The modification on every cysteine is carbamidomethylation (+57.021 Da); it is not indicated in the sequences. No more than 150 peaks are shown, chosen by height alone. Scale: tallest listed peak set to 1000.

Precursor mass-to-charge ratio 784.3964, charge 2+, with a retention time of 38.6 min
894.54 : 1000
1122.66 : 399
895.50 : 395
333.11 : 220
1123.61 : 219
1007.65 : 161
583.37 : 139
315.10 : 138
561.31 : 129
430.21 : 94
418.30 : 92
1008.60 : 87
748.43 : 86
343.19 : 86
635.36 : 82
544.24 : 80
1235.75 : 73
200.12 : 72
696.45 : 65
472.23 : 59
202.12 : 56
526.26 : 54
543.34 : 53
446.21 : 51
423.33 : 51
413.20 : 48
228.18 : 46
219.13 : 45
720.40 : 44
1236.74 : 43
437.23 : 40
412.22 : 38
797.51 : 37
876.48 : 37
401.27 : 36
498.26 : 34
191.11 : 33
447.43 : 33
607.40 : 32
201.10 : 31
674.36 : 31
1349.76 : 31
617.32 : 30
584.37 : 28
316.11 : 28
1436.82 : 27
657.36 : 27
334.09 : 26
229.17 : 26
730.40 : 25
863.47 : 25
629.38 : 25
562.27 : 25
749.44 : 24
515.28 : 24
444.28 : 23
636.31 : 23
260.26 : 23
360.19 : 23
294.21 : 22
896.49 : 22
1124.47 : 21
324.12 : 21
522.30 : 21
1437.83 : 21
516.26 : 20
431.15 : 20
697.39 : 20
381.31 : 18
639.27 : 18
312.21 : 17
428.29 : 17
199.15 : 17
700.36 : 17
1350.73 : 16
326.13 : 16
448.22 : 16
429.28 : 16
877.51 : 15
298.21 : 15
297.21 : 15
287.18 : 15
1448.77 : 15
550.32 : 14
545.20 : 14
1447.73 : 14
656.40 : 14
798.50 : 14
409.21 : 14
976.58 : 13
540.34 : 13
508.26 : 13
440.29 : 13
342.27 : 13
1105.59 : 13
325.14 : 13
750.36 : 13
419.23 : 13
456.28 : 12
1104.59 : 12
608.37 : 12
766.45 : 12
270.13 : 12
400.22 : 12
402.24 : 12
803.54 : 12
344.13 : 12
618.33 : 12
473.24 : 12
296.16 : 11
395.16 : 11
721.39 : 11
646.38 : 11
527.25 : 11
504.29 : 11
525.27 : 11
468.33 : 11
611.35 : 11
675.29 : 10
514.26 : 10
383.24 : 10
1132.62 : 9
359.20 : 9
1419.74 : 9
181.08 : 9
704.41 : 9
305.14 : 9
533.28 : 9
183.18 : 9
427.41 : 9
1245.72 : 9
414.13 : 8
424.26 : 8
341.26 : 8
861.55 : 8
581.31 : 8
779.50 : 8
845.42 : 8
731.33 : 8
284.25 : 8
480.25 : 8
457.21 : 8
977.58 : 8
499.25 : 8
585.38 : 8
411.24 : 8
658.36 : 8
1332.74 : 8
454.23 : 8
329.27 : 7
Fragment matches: 260.26: y2 +LK, 423.33: y3 +Y, 583.37: y4 +C, 696.45: y5 +L, 797.51: y6 +T, 894.54: y7 +P, 1007.65: y8 +I, 1122.66: y9 +D, 1235.75: y10 +I, 1349.76: y11 +N, 1436.82: y12 +S, 219.13: b2 +MS, 333.11: b3 +N, 446.21: b4 +I, 561.31: b5 +D, 674.36: b6 +I, 876.48: y7-H2O, 315.10: b3-H2O, 543.34: b5-H2O, 544.24: b5-NH3, 657.36: b6-NH3, 191.11: a2, 418.30: a4, 424.26: y3 iso1, 545.20: b5-NH3 iso1, 562.27: b5 iso1, 584.37: y4 iso1, 658.36: b6-NH3 iso1, 675.29: b6 iso1, 697.39: y5 iso1, 798.50: y6 iso1, 895.50: y7 iso1, 1008.60: y8 iso1, 1123.61: y9 iso1, 1236.74: y10 iso1, 1350.73: y11 iso1, 1437.83: y12 iso1
Proposed sequence: MSNIDIPTLCYLK, probability 99%
Modifications: only the fixed ones; Chemical formula: C69H114N16O21S2; Share of listed intensity explained: 63%; Cleavages seen: 11 of 12; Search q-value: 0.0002; Precursor neutral mass: 1566.778 Da

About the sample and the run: An anaerobic enrichment culture dominated by Acetobacterium wieringae (with a minor Comamonas sp.) was grown on H2/bicarbonate with or without isoprene to find proteins involved in isoprene reduction to methylbutene. Label-free comparative metaproteomics of replicate cultures from both conditions was combined with metagenome-assembled genomes. Experimental condition: organism: enrichment culture (Acetobacterium wieringae and Comamonas sp.); material: cells; medium: H2/bicarbonate minimal medium; treatment: isoprene; time: 10 days. The peptides result from digestion with trypsin. Instrument = Orbitrap Fusion Lumos; fragmentation = HCD. Fragment tolerance: 0.5 m/z.